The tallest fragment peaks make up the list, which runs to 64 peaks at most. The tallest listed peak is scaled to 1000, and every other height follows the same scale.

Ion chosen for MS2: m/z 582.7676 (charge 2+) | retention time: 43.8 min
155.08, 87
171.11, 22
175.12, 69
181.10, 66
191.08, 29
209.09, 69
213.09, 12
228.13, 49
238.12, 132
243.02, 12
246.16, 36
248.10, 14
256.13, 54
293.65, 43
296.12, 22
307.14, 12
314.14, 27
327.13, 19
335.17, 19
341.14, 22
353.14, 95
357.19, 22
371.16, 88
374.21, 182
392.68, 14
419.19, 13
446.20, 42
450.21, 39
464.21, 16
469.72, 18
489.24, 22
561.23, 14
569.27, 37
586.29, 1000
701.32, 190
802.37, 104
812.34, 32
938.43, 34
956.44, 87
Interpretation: [Gln->pyro-Glu]-QPGPTDPDQAR
Certainty: 0.99
Calculated monoisotopic mass: 1163.5207 Da | Mass error: -0.1 ppm | Matched intensity: 90% | Cleavages seen: 9 of 10 | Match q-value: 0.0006 | From protein: adenylate kinase (CHLRE_12g519950v5, A0A2K3D425) | Precursor neutral mass: 1163.521 Da
Marked peaks: [(155.08, "PG internal"), (175.12, "y1"), (181.10, "a2"), (191.08, "b2-H2O"), (209.09, "b2"), (213.09, "DP internal"), (238.12, "a3"), (246.16, "y2"), (248.10, "b3-H2O"), (256.13, "GPT internal"), (293.65, "y5++"), (296.12, "PTD-H2O internal"), (314.14, "PTD internal"), (341.14, "PDQ internal"), (357.19, "y3-NH3"), (371.16, "GPTD internal"), (374.21, "y3"), (392.68, "y7-H2O++"), (446.20, "b5-H2O"), (450.21, "y8++"), (464.21, "b5"), (469.72, "y9-H2O++"), (489.24, "y4"), (561.23, "b6-H2O"), (569.27, "y5-NH3"), (586.29, "y5"), (701.32, "y6"), (802.37, "y7"), (938.43, "y9-H2O"), (956.44, "y9")]

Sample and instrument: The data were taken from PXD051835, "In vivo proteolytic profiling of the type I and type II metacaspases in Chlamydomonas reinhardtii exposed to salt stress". Species sampled: Chlamydomonas reinhardtii. Digestion enzyme: trypsin. MS/MS acquired on Q Exactive HF.